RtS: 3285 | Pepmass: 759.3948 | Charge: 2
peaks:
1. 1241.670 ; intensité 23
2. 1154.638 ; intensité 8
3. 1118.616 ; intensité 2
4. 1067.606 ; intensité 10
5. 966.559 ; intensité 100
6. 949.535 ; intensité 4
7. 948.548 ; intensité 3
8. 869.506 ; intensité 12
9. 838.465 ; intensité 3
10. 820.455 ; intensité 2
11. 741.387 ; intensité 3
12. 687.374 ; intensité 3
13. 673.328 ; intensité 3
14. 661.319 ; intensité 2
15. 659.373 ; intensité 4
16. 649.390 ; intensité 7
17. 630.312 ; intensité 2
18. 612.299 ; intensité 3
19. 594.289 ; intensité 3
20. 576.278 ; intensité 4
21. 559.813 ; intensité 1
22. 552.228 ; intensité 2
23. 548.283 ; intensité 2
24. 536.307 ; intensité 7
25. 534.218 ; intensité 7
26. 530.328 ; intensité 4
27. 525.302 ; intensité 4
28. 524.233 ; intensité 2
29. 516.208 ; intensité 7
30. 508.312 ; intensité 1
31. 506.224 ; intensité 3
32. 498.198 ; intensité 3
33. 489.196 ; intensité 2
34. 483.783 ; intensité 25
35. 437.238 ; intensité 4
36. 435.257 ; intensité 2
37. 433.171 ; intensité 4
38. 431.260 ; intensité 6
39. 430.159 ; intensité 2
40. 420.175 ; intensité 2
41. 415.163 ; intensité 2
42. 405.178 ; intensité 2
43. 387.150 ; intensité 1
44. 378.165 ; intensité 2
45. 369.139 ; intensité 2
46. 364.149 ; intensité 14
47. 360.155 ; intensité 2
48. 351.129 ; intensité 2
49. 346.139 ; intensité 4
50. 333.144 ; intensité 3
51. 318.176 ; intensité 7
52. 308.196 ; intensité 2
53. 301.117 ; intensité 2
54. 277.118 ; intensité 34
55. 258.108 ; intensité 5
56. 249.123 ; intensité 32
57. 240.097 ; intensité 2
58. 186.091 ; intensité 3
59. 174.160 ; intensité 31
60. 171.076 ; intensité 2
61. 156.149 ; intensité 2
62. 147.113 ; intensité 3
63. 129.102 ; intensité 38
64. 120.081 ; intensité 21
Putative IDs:
1) FESSTPPIEVIGNK	almost certain, 99%
Mass error: -1.5 ppm; Share of listed intensity explained: 78%; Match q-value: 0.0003; Species: Candida albicans; Residues the ladder does not order: F1-E2, P7-I8, G12-N13
Peak assignments:
- immonium F, 120.081
- y1-H2O, 129.102
- y1, 147.113
- a2, 249.123
- b2, 277.118
- int. PPI, 308.196
- y3, 318.176
- b3-H2O, 346.139
- b3, 364.149
- y4, 431.260
- b4-H2O, 433.171
- y8²⁺, 435.257
- int. PPIE, 437.238
- y9²⁺, 483.783
- a5, 524.233
- y10-H2O²⁺, 525.302
- y5, 530.328
- b5-H2O, 534.218
- int. PPIEV, 536.307
- b5, 552.228
- int. PPIEVI, 649.390
- y6, 659.373
- y8, 869.506
- y9-H2O, 948.548
- y9-NH3, 949.535
- y9, 966.559
- y10, 1067.606
- y11, 1154.638
- y12, 1241.670

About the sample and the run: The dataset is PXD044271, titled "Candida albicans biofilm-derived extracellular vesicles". The origin of the sample is Candida albicans. The sample: strain: SC5314; material: biofilm-derived extracellular vesicles; medium: RPMI 1640 with HEPES; time: 48 h biofilm growth. Digested with trypsin. MS used: Q Exactive HF.